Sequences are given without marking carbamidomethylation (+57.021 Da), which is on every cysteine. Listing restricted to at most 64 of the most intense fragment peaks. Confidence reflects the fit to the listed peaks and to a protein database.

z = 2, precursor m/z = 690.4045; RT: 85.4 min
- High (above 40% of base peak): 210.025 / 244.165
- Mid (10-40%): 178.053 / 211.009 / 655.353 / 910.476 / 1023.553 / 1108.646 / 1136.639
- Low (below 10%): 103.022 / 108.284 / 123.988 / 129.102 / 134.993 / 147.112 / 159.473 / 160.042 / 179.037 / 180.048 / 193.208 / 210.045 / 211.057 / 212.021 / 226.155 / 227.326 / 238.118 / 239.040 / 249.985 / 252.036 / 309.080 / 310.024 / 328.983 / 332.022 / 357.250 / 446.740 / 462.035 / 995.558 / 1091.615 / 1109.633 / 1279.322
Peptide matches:
- RAEQGLPSALLPK (confidence 90%)
Formula: C61H106N18O18 | Precursor mass error: +0.9 ppm | Share of listed intensity explained: 44% | Bonds covered: 5 of 12 | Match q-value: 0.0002 | Measured neutral mass: 1378.794 Da
Annotated peaks: 129.10 y1-H2O, 147.11 y1, 226.16 y2-H2O, 244.17 y2, 357.25 y3, 446.74 b9-H2O²⁺, 655.35 b6, 910.48 b9, 995.56 a10, 1023.55 b10, 1108.65 a11, 1136.64 b11

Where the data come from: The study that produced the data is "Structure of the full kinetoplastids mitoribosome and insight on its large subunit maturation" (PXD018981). The study covers Leishmania tarentolae and Trypanosoma cruzi cruzi. The proteins were cleaved with trypsin. Which instrument? Q Exactive.